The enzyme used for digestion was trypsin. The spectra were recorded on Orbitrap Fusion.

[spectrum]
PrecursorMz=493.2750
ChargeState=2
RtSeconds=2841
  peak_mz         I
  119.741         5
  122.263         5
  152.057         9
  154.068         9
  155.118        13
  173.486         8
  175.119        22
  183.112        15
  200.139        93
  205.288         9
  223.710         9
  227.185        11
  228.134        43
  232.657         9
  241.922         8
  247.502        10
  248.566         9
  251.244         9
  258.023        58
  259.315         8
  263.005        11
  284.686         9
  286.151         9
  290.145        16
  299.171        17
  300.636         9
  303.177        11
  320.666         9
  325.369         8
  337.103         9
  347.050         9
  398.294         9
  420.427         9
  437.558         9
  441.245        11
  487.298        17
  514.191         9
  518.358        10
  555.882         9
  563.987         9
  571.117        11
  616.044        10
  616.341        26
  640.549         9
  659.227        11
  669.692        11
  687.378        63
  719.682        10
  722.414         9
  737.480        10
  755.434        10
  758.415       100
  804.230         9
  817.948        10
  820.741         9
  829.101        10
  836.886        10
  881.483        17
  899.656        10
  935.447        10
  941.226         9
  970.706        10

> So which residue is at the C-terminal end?
It is arginine (R).

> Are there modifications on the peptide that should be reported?
No, none.

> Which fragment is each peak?
y1 175.119 | y2 303.177 | y4 487.298 | y5 616.341 | y6 687.378 | y7 758.415 | b2 228.134 | b3 299.171 | y2-NH3 286.151 | a2 200.139

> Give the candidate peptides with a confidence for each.
NLAAEAIQR
Confidence: 0.99

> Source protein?
Methionine synthase reductase (CHLRE_16g683550v5, A0A2K3CUX5), residues 742 to 750.

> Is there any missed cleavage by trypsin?
Count: 0.